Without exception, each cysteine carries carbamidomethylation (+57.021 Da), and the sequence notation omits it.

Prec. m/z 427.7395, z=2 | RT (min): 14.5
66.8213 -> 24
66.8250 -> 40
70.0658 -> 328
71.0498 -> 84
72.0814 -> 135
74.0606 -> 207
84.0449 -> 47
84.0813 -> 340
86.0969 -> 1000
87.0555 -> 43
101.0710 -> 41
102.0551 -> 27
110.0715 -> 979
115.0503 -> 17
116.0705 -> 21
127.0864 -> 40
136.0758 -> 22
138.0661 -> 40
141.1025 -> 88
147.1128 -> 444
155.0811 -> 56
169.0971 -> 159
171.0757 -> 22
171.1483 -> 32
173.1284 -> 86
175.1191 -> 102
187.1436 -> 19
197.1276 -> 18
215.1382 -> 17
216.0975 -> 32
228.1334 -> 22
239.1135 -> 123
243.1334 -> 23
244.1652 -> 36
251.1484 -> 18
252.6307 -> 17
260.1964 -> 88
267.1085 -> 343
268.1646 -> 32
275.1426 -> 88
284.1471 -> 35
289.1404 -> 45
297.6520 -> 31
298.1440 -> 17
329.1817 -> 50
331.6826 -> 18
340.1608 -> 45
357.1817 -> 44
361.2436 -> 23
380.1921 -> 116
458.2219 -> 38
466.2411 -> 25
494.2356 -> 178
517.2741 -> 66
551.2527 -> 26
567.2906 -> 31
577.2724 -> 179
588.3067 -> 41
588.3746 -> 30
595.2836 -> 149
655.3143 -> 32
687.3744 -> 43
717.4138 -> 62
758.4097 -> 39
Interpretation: HEINTIK
ID confidence: very high, 99%
Formula: C37H63N11O12
Theoretical neutral mass: 853.4658 Da
Mass error: -1.5 ppm
Intensity explained: 71%
Bond coverage: 6 of 6
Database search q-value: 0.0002
Protein match: Procollagen-lysine,2-oxoglutarate 5-dioxygenase 2 (PLOD2, A0A8C0QGQ1)
Measured neutral mass: 853.464 Da
Stretches of unproven order: none
Matched peaks:
imm(T)	74.0606
imm(E-18)	84.0449
imm(K-17)	84.0813
imm(L/I)	86.0969
imm(N)	87.0555
imm(E)	102.0551
imm(H)	110.0715
y1	147.1128
internal TI-28	187.1436
internal TI-18	197.1276
internal TI	215.1382
internal NT	216.0975
internal IN	228.1334
a2	239.1135
internal EI	243.1334
y2	260.1964
b2	267.1085
b5-18^2	289.1404
b5^2	298.1440
internal INT	329.1817
y3	361.2436
b3	380.1921
internal EINT	458.2219
a4	466.2411
b4	494.2356
a5	567.2906
b5-18	577.2724
y5	588.3746
b5	595.2836
y6	717.4138

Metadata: Species sampled: Canis lupus familiaris. Conditions of this sample: strain: adipose-derived mesenchymal stem cells; material: secretome (conditioned culture medium); health: healthy donor; medium: serum-free DMEM low glucose, 48 h; extract: TCA/deoxycholate protein precipitation, trypsin digest. Cleavage enzyme: trypsin. The instrument used was Q Exactive Plus.